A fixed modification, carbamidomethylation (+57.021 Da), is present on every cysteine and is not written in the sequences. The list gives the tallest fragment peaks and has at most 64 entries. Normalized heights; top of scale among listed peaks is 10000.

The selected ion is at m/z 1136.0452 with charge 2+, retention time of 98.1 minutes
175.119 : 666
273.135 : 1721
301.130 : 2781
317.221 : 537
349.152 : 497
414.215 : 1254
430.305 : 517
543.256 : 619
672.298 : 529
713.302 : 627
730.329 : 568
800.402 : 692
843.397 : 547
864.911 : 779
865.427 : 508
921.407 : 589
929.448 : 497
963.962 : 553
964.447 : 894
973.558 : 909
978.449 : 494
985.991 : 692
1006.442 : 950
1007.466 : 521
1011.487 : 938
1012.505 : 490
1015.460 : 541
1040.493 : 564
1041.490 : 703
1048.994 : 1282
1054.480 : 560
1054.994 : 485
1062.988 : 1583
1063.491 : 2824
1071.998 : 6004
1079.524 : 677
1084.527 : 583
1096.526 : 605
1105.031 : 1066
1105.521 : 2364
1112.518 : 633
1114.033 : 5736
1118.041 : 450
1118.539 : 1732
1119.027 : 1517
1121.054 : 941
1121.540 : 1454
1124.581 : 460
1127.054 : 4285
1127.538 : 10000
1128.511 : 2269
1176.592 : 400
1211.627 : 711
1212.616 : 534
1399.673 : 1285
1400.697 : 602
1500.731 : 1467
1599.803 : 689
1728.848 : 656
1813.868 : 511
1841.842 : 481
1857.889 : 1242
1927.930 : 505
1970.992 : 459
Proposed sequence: unidentified

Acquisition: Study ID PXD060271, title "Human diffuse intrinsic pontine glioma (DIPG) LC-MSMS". Sample species: Homo sapiens. Recorded for this sample: material: cells; extract: anti-Flag immunoprecipitation. Proteins were cut into peptides with trypsin. The instrument in this experiment was Q Exactive HF; ions were fragmented by HCD.